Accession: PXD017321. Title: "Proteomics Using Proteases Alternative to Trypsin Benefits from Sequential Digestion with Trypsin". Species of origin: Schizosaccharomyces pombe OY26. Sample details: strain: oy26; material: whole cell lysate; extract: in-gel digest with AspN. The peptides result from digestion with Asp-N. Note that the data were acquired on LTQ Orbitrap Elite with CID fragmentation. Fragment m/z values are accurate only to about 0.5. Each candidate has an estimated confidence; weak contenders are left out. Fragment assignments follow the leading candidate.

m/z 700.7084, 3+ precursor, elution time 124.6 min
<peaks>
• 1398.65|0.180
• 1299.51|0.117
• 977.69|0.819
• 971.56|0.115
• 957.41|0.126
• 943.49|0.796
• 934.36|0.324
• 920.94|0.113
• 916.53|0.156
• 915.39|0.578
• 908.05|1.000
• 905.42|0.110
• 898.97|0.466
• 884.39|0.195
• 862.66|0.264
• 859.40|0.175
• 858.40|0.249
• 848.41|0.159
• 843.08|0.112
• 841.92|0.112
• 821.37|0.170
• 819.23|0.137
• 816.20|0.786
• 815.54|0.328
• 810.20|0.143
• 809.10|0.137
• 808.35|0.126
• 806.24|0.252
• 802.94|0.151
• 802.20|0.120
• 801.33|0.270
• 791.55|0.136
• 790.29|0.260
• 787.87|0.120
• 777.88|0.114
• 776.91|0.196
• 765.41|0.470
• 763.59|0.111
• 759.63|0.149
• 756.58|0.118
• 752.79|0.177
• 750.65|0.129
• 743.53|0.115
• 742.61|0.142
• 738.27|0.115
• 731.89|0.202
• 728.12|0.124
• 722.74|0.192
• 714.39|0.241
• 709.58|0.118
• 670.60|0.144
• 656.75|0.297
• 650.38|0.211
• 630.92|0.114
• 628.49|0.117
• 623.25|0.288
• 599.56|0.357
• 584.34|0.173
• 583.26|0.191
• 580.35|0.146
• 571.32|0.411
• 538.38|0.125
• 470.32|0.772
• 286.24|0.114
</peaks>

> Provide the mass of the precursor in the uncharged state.
By the relation M = (m/z − 1.00728) × 3, M is 2099.103 Da.

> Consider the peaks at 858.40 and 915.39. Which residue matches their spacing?
Peak-to-peak difference 56.99; matches glycine (G), residue mass 57.02.

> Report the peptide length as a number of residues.
21 residues.

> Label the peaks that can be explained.
b3+ or y5++ (286.24), y4+ (470.32), y5+ (571.32), b6+ (583.26), b14++ (650.38), b7+ (714.39), y15++ (759.63), b16++ (765.41), y7+ (801.33), y7+ 13C (802.20), y16++ (802.94), b17++ (816.20), y8+ (858.40), b9+ (884.39), y18-H2O++ (898.97), y18++ (908.05), y9+ (915.39), y9+ 13C (916.53), b19++ (920.94), y19++ (943.49), b20++ (977.69), b14+ (1299.51), b15+ (1398.65)

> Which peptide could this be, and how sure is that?
DVAPLSMGIETAGGVMTPLIK (confidence 99%)

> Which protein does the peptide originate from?
Probable heat shock protein ssa2 (ssa2, O59855), residues 393 to 413.

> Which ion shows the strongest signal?
For m/z 908.05, the assignment is y18++: the last 18 residues (PLSMGIETAGGVMTPLIK), charge 2+.